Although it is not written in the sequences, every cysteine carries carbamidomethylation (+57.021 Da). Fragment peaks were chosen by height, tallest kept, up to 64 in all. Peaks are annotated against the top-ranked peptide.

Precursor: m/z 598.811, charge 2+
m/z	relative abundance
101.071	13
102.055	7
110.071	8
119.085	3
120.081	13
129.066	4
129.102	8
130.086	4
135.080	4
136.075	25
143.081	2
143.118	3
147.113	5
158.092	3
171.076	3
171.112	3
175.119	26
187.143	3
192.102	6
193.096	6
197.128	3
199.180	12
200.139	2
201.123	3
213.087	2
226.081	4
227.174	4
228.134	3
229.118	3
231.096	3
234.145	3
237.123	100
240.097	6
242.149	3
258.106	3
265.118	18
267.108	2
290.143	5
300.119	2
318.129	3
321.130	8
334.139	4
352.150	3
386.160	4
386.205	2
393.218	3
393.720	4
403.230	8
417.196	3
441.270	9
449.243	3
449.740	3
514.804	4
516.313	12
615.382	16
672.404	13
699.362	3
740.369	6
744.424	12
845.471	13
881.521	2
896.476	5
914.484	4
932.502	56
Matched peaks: {"y1": 175.119, "y2": 290.143, "y3": 403.230, "y4": 516.313, "y5": 615.382, "y6": 744.424, "y7": 845.471, "y8": 932.502, "b2": 265.118, "b3": 352.150, "y1-NH3": 158.092, "y3-NH3": 386.205, "y8-H2O": 914.484, "b3-H2O": 334.139, "a2": 237.123, "internal-LL-CO": 199.180, "internal-EV-CO": 201.123, "internal-TE-H2O": 213.087, "internal-LL": 227.174, "internal-EV": 229.118, "internal-TE": 231.096, "internal-STE-H2O": 300.119, "internal-STE": 318.129, "internal-STEV": 417.196, "internal-VLLD": 441.270, "imm(E)": 102.055, "imm(Y)": 136.075}
Possible sequences:
1. TYSTEVLLDR: 99%
Chemical formula: C52H85N13O19
Theoretical neutral mass: 1195.6085 Da
Share of listed intensity explained: 67%
Bond coverage: 8 of 9
Species: Homo sapiens
Stretches of unproven order: T1-Y2

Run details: Organism(s): Homo sapiens. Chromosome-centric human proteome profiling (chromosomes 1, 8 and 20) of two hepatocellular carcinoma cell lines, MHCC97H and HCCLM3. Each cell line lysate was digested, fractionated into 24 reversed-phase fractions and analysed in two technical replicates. Sample conditions: run type: fraction series; strain: HCCLM3; material: cells; health: hepatocellular carcinoma; method: Q Exactive, data-dependent LC-MS/MS. Dissociation method: HCD.